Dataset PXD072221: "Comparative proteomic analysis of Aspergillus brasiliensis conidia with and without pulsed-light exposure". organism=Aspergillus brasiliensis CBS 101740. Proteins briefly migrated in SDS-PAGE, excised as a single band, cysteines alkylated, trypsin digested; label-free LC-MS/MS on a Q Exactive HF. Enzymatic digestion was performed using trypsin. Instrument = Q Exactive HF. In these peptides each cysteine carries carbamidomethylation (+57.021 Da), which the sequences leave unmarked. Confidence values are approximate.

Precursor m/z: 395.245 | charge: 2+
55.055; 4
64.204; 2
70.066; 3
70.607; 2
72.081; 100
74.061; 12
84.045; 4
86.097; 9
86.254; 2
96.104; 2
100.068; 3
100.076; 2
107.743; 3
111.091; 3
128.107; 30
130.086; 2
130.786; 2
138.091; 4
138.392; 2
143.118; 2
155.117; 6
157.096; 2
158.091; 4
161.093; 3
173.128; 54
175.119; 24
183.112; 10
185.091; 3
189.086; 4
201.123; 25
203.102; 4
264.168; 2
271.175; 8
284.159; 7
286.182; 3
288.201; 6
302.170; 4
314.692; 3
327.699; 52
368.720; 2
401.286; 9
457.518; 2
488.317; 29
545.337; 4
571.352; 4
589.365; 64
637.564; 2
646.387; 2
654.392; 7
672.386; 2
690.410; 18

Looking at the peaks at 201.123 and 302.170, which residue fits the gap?
That is a gap of 101.047, so it matches threonine (T) (residue mass 101.048).

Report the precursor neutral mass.
(m/z − 1.00728) × 2 = 788.475 Da.

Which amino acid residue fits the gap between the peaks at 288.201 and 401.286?
Peak-to-peak difference 113.085; matches leucine or isoleucine (L/I), residue mass 113.084.

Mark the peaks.
V immonium = 72.081, T immonium = 74.061, L/I immonium = 86.097, y1-17 = 158.091, internal TS-28 = 161.093, a2 = 173.128, y1 = 175.119, b2-18 = 183.112, internal TT-18 = 185.091, internal TS = 189.086, b2 = 201.123, internal TT = 203.102, y2-17 = 271.175, b3-18 = 284.159, y5-18^2 = 286.182, y2 = 288.201, b3 = 302.170, y3 = 401.286, y4 = 488.317, y5-18 = 571.352, y5 = 589.365, y6 = 690.410

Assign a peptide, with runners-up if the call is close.
  VTTSLLR: 0.99

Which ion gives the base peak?
The signal at m/z 72.081 corresponds to V immonium, namely the immonium ion of valine.

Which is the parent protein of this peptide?
Nephrocystin 3-like N-terminal domain-containing protein (ASPBRDRAFT_211648, A0A1L9U3L0), residues 1223 to 1229.

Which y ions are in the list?
y1, y2, y3, y4, y5 and y6.

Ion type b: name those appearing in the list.
b2 and b3.